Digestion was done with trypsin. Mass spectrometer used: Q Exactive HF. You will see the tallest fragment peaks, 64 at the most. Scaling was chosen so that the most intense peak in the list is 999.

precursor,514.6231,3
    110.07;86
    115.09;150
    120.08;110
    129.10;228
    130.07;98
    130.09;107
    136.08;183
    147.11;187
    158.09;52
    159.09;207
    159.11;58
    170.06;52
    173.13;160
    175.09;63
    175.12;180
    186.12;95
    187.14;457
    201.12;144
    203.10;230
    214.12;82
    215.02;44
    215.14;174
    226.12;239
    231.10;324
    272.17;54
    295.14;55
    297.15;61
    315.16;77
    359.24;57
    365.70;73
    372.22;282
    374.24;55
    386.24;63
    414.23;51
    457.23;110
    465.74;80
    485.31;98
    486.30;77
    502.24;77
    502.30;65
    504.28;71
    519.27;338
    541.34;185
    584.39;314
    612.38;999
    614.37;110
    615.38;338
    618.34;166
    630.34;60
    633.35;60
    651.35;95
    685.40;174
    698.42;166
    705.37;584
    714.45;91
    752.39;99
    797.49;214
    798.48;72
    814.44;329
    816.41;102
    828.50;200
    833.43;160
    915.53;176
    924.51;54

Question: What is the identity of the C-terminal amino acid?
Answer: Arginine [R].

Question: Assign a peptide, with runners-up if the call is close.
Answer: LRVTAAPQSVC[+57.0215]ALR, firm, 99%

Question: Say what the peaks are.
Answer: 158.09 [y1-NH3], 175.12 [y1], 297.15 [APQ internal], 315.16 [QSV internal], 359.24 [y3], 457.23 [y8-NH3²⁺], 465.74 [y8²⁺], 502.24 [y4-NH3], 519.27 [y4], 541.34 [b5], 584.39 [a6], 612.38 [b6], 618.34 [y5], 705.37 [y6], 833.43 [y7]

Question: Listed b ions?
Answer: b5 and b6.

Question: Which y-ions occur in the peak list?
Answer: y1, y3, y4, y5, y6, y7 and y8.

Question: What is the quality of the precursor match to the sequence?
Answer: The calculated m/z comes out at 514.6242, for an error of -2.1 ppm.

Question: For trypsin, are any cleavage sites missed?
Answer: No cut occurred after R2, so the count is 1.